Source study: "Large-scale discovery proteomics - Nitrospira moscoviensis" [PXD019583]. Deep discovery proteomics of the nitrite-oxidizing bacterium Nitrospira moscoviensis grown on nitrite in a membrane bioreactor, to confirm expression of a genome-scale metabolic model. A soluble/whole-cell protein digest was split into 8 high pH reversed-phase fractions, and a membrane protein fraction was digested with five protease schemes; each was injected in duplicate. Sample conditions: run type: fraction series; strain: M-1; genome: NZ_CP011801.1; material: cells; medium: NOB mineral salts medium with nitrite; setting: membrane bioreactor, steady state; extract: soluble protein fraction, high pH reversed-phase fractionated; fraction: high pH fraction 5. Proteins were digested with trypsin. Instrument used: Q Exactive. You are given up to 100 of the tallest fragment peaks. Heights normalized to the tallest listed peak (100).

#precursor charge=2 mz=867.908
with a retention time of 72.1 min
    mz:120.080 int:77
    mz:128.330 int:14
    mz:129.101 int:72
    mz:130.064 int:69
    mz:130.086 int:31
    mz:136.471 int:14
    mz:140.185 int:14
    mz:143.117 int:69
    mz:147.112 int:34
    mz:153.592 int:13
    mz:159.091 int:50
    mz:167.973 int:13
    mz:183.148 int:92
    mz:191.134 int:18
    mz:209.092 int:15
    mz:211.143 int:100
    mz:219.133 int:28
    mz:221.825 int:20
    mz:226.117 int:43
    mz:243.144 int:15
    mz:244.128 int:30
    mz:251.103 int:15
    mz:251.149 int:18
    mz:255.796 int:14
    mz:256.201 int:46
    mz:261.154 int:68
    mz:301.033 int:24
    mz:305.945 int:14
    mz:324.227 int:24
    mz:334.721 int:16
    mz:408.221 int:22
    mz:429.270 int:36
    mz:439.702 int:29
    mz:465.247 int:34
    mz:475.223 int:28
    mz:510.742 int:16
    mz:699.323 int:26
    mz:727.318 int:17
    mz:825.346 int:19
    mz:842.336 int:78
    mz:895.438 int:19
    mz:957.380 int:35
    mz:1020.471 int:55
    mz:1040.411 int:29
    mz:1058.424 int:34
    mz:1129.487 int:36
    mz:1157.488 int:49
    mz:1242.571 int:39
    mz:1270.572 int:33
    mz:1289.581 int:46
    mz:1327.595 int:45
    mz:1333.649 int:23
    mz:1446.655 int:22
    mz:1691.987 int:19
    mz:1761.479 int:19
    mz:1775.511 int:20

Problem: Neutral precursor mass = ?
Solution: Evaluating 2 × (m/z − 1.00728) gives 1733.801 Da.

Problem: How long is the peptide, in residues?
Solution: Its length is 14 residues.

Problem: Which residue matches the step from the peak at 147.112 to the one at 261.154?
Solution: The peaks are 114.042 apart, matching asparagine (N) with residue mass 114.043.

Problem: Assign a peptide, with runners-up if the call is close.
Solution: RFEMYN[Deamidated]DTVLGFNK
Chance of being right: 0.98

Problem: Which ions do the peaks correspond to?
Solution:
120.080: imm(F)
129.101: y1-H2O
130.086: y1-NH3
147.112: y1
243.144: y2-H2O
244.128: y2-NH3
261.154: y2
408.221: y3
465.247: y4
699.323: a5
727.318: b5
842.336: b6
957.380: b7
1040.411: b8-H2O
1058.424: b8
1129.487: a9
1157.488: b9
1242.571: a10
1270.572: b10
1327.595: b11

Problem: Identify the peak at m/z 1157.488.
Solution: Ion b9 is the peak at m/z 1157.488: the first 9 residues (RFEMYNDTV), charge 1+.